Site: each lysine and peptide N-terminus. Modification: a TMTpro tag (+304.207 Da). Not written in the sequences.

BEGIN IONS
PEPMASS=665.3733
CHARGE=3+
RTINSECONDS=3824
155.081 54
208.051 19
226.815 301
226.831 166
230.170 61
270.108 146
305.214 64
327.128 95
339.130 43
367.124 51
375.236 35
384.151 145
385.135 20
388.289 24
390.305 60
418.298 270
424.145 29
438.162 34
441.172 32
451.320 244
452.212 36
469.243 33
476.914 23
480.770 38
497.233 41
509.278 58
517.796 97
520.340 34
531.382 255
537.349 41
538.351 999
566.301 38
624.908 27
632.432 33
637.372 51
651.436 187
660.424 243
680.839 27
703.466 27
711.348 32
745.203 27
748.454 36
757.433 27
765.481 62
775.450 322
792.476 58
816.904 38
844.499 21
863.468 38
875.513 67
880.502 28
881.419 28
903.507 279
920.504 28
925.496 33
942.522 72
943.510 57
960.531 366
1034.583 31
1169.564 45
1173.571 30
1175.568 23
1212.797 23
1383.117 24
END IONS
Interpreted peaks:
  451.320 y1+ +K
  538.351 y2+ +S
  651.436 y3+ +I
  765.481 y4+ +N
  880.502 y5+ +D
  1034.583 y7+ +PG
  517.796 y7++
  418.298 b1+ +L
  531.382 b2+ +L
  660.424 b3+ +E
  775.450 b4+ +D
  903.507 b5+ +Q
  960.531 b6+ +G
  520.340 y2-H2O+
  748.454 y4-NH3+
  920.504 y6-NH3+
  509.278 y7-NH3++
  757.433 b4-H2O+
  942.522 b6-H2O+
  943.510 b6-NH3+
  390.305 a1+
  632.432 a3+
  875.513 a5+
  155.081 internal GP
  270.108 internal PGD
  327.128 internal GPGD
  384.151 internal PGDN
  497.233 internal PGDNI
  305.214 intact tag
Putative IDs:
1. LLEDQGPGDNISK | very strong
Formula: C74[13C]14H146N18[15N]4O29 | Mass error: +0.2 ppm | Explained intensity: 74% | Bond coverage: 11 of 12 | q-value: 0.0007 | Precursor neutral mass: 1993.098 Da

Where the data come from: Cleavage enzyme: trypsin. These spectra were measured on Orbitrap Fusion Lumos.